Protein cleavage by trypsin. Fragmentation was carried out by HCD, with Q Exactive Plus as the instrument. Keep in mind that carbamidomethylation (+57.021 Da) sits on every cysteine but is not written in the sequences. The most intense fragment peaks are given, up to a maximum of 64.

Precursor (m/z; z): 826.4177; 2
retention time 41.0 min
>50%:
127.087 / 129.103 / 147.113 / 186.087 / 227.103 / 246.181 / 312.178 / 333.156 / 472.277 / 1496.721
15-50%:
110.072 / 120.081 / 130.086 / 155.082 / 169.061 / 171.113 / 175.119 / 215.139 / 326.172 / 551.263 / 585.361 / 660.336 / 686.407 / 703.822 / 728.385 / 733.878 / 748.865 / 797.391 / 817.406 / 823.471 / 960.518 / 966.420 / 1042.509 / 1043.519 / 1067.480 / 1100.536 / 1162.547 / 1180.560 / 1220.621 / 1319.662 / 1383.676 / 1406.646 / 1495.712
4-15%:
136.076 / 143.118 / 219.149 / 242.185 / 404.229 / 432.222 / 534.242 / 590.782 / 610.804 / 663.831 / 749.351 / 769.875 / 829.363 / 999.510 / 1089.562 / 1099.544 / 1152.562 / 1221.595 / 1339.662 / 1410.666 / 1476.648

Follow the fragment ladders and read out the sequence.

Precursor: m/z 826.4177; charge: 2+; neutral mass: 1650.821 Da.

Here is the y series, read from the C-terminus and starting from water plus a proton (19.018):
y1 147.113: +128.095 = K
y2 246.181: +99.068 = V
y4 472.277: +226.096 = tentatively E + P, order unknown
y5 585.361: +113.084 = L/I
y6 686.407: +101.046 = T
y7 823.471: +137.064 = H
y8 960.518: +137.047 = H
y9 1089.562: +129.044 = E
y10 1220.621: +131.059 = M
From the final y ion to the full peptide (MH+): 431.21 = unidentified residues

b fragments, read from the N-terminus, starting with one proton (1.007):
b2 186.087: +185.080 = tentatively A + N, or G + Q, order unknown
b3 333.156: +147.069 = F
b4 432.222: +99.066 = V
b? 829.363: +397.141 = unidentified residues
b? 966.420: +137.057 = H
b? 1067.480: +101.060 = T
b? 1180.560: +113.080 = L/I
b? 1406.646: +226.086 = tentatively E + P, order unknown
Taking water and the last b ion from MH+ leaves 227.17 = tentatively K + V, order unknown

Together the steps give (185.080 Da)FVMEHHTL(226.086 Da)VK, with each open stretch written as its mass. Mass does not tell L from I, so L stands for either.

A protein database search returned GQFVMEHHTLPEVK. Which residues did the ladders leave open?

Gap 185.080 -> GQ (185.080)
Gap 226.086 -> PE (226.095)
Its calculated mass is 1650.819 Da, and the precursor gives 1650.821.

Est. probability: 0.99
What each peak is:
immonium H: 110.072
immonium F: 120.081
y1-18: 129.103
y1-17: 130.086
y1: 147.113
b2-17: 169.061
b2: 186.087
TL internal: 215.139
PE internal: 227.103
y2: 246.181
PEV internal: 326.172
b3: 333.156
a4: 404.229
b4: 432.222
y4: 472.277
b9^2: 534.242
y5: 585.361
b10^2: 590.782
y10^2: 610.804
y11^2: 660.336
y6: 686.407
b12^2: 703.822
y12^2: 733.878
p-18^2: 817.406
y7: 823.471
b7: 829.363
y8: 960.518
b8: 966.420
b9: 1067.480
y9: 1089.562
a10: 1152.562
b10-18: 1162.547
b10: 1180.560
y10: 1220.621
y11: 1319.662
b12: 1406.646